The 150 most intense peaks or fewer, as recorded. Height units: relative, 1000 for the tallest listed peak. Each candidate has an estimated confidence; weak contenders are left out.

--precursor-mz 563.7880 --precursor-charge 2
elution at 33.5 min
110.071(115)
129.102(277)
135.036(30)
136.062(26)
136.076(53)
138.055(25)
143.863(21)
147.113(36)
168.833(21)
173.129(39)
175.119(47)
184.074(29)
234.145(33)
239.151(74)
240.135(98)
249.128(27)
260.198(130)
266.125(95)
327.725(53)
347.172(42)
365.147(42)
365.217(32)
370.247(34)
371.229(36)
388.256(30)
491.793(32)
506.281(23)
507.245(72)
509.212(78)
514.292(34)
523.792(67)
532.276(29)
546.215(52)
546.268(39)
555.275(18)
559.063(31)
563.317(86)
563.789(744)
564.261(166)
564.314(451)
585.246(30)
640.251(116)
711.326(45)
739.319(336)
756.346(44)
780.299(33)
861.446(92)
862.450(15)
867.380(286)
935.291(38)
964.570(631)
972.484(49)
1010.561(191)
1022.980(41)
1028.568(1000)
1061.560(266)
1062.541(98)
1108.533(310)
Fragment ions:
563.789 prec++
739.319 b6
867.380 b7
260.198 y2
640.251 b5
110.071 imm H
266.125 b2
861.446 y7
509.212 b4
972.484 y8-NH3
711.326 a6
371.229 y3-NH3
370.247 y3-H2O
388.256 y3
555.275 prec-NH3++
862.450 y7 M+1
Proposed sequence: HQDQMVQKI
Confidence: firm, 99%
Formula: C47H79N15O15S; Calculated monoisotopic mass: 1125.5601 Da; Error: +1.2 ppm; Matched intensity: 32%; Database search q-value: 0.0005; From protein: Small subunit processome component 20 homolog (UTP20, O75691); Protein positions: 947-955; Protein's organism: Homo sapiens; Observed mass: 1125.561 Da

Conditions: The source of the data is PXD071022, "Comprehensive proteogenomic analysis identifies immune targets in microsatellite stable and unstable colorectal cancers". The sample was taken from Homo sapiens. Protease: none. The instrument used was Orbitrap Ascend.